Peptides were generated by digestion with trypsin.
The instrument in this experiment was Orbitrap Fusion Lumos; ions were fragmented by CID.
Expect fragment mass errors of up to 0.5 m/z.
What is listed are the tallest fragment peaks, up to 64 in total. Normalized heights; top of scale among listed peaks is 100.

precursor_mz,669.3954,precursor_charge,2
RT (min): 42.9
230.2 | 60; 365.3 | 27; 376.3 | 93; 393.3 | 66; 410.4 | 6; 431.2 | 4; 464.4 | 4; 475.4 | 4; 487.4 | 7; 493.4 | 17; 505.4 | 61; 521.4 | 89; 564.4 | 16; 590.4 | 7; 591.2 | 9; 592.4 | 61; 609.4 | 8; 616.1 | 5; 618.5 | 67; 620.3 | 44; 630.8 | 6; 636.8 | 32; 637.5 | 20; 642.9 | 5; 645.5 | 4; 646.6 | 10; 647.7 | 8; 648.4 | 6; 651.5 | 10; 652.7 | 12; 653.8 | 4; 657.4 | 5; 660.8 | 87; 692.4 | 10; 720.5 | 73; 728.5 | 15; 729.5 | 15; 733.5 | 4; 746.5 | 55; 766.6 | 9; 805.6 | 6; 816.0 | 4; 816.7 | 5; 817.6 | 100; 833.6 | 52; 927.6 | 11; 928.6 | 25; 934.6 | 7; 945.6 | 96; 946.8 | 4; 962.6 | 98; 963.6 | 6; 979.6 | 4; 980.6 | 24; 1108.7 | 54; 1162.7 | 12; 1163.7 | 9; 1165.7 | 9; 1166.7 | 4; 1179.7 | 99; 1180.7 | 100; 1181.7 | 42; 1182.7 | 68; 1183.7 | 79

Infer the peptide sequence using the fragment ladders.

Precursor neutral mass is 1336.776 Da (m/z 669.3954, charge state 2+).

Series: y; read from: C-terminus; start: water plus a proton (19.018):
y1 376.3: +357.3 = K(+229.16)
y2 505.4: +129.1 = E
y3 618.5: +113.1 = L/I
y4 746.5: +128.0 = Q
y5 817.6: +71.1 = A
y6 945.6: +128.0 = Q
From the last y ion to the whole peptide (MH+): 392.2 = Y with the terminal +229.16

b ladder, read from the N-terminal end, beginning with a proton (1.007):
b1 393.3: +392.3 = Y with the terminal +229.16
b2 521.4: +128.1 = Q
b3 592.4: +71.0 = A
b4 720.5: +128.1 = Q
b5 833.6: +113.1 = L/I
b6 962.6: +129.0 = E
Whole peptide (MH+, less water) minus the last b ion: 357.2 = K(+229.16)

Match: [TMT6plex]-YQAQLEK[TMT6plex], calculated mass 1336.776 Da. Caveat: nothing in these steps tells L from I.

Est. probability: 0.99
Assigned peaks: 365.3 [a1]; 376.3 [y1]; 393.3 [b1]; 464.4 [y6-H2O(2+)]; 487.4 [y2-H2O]; 493.4 [a2]; 505.4 [y2]; 521.4 [b2]; 564.4 [a3]; 592.4 [b3]; 618.5 [y3]; 660.8 [precursor-H2O(2+)]; 692.4 [a4]; 720.5 [b4]; 728.5 [y4-H2O]; 746.5 [y4]; 805.6 [a5]; 817.6 [y5]; 833.6 [b5]; 927.6 [y6-H2O]; 928.6 [y6-NH3]; 934.6 [a6]; 945.6 [y6]; 946.8 [y6 M+1]; 962.6 [b6]; 963.6 [b6 M+1]